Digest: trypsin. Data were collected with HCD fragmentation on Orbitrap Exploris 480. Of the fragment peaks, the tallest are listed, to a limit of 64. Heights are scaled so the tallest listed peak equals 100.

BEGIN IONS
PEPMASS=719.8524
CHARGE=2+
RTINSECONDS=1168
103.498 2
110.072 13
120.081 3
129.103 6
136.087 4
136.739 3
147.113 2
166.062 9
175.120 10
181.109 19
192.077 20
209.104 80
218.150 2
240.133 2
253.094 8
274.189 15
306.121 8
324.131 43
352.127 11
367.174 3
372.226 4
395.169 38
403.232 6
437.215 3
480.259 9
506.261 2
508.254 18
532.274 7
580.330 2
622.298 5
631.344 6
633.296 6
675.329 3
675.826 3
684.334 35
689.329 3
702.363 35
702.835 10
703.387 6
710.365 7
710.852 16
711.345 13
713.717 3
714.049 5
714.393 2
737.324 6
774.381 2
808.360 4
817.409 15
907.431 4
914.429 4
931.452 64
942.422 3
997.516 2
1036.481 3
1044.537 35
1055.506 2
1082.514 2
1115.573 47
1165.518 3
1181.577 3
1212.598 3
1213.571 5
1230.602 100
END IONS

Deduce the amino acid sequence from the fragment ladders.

Given a precursor m/z of 719.8524 and a charge of 2+, the neutral mass equals 1437.690 Da.

y-ion series, C-terminus onward, starting at 19.018 (water plus a proton):
y1 175.120: +156.102 = R
y2 274.189: +99.069 = V
y3 403.232: +129.043 = E
y4 532.274: +129.042 = E
y5 631.344: +99.070 = V
y? 817.409: +186.065 = a mass that would fit W, or A + D, or E + G
y? 931.452: +114.043 = N
y? 1044.537: +113.085 = L/I
y? 1115.573: +71.036 = A
y? 1230.602: +115.029 = D
Step from the final y ion to the whole peptide (MH+): 208.10 = a mass that would fit A + H

From a start of one proton (1.007), the b ions read from the N-terminal end:
b2 209.104: +208.097 = a mass that would fit A + H
b3 324.131: +115.027 = D
b4 395.169: +71.038 = A
b5 508.254: +113.085 = L/I
b6 622.298: +114.044 = N
b7 737.324: +115.026 = D
b8 808.360: +71.036 = A
b9 907.431: +99.071 = V
b10 1036.481: +129.050 = E
b11 1165.518: +129.037 = E
Subtracting water and the last b ion from MH+: 255.17 = a mass that would fit R + V

Combined: [gap 208.097]DALNDAVEEVR. These steps give only the mass of each gap. Leu and Ile weigh the same, so both are written L.

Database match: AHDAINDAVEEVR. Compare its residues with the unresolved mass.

208.097 Da is AH, whose residues add up to 208.096.
Peptide mass: 1437.685 Da (calculated).

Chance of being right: 0.99
Peak assignments: 175.120 (y1), 274.189 (y2), 403.232 (y3), 532.274 (y4), 631.344 (y5), 817.409 (y7), 931.452 (y8), 1044.537 (y9), 1115.573 (y10), 1230.602 (y11), 684.334 (y12^2), 209.104 (b2), 324.131 (b3), 395.169 (b4), 508.254 (b5), 622.298 (b6), 737.324 (b7), 808.360 (b8), 907.431 (b9), 1036.481 (b10), 1165.518 (b11), 914.429 (y8-NH3), 1212.598 (y11-H2O), 1213.571 (y11-NH3), 675.329 (y12-H2O^2), 675.826 (y12-NH3^2), 306.121 (b3-H2O), 181.109 (a2), 367.174 (a4), 480.259 (a5), 710.852 (p-H2O^2), 711.345 (p-NH3^2), 253.094 (internal-HD), 437.215 (internal-HDAI), 110.072 (imm. H)